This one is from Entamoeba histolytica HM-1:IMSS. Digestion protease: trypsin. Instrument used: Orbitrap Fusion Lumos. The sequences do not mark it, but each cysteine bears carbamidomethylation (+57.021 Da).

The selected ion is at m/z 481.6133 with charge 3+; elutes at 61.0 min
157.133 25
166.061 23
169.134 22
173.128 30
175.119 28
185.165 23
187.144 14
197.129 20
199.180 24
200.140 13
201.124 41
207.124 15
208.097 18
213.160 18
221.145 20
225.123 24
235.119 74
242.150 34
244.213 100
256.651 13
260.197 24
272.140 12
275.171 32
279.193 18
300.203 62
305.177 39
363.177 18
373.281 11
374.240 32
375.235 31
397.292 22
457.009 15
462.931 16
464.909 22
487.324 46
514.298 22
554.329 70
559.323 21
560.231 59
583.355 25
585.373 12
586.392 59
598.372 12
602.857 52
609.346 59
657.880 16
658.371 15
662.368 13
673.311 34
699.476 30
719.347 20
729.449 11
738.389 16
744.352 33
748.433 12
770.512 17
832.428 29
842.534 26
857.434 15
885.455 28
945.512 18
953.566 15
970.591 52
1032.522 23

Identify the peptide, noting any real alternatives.
1. KSGGDDIAIVLVGAK [secure]

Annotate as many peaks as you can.
586.392 -> y6 | 560.231 -> b6 | 487.324 -> y5 | 201.124 -> y2-NH3 | 673.311 -> b7 | 744.352 -> b8 | 275.171 -> y3 | 374.240 -> y4 | 699.476 -> y7 | 770.512 -> y8 | 857.434 -> b9 | 200.140 -> y2-H2O

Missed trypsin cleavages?
The count is 1, after K1.